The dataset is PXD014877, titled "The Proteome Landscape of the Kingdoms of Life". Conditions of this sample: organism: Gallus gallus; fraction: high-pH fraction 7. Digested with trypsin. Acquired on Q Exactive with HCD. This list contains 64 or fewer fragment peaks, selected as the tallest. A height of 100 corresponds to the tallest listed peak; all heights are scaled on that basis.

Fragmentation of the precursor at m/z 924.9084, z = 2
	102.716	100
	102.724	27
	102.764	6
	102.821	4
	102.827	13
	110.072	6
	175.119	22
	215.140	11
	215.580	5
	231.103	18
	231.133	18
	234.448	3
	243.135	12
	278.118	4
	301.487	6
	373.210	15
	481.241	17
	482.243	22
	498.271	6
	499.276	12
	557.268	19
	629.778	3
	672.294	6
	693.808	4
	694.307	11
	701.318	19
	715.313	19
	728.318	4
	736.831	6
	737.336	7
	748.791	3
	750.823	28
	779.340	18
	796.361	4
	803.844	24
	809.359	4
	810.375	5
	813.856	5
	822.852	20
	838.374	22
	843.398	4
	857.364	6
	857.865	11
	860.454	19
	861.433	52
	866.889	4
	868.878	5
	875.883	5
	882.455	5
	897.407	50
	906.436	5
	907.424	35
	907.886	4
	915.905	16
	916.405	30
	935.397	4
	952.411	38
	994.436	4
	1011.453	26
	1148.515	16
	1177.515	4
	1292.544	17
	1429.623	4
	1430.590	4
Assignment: IESDQQHNPQDHAGSSV
Confidence in the match: 99%
Theoretical neutral mass: 1847.8034 Da
Mass error: -0.6 ppm
Intensity explained: 50%
Measured neutral mass: 1847.802 Da
Ion assignments: 110.072 [imm. H]; 215.140 [a2]; 243.135 [b2]; 557.268 [y6]; 629.778 [y12-H2O 2+]; 672.294 [y7]; 693.808 [y13-H2O 2+]; 694.307 [y13-NH3 2+]; 701.318 [b6]; 715.313 [b12 2+]; 750.823 [b13 2+]; 779.340 [b14 2+]; 803.844 [y15 2+]; 810.375 [a7]; 813.856 [b15-H2O 2+]; 822.852 [b15 2+]; 838.374 [b7]; 857.364 [b16-H2O 2+]; 857.865 [b16-NH3 2+]; 897.407 [y9]; 915.905 [parent-H2O 2+]; 916.405 [parent-NH3 2+]; 935.397 [b8-NH3]; 952.411 [b8]; 994.436 [y10-NH3]; 1011.453 [y10]; 1148.515 [y11]; 1177.515 [b10]; 1292.544 [b11]; 1429.623 [b12]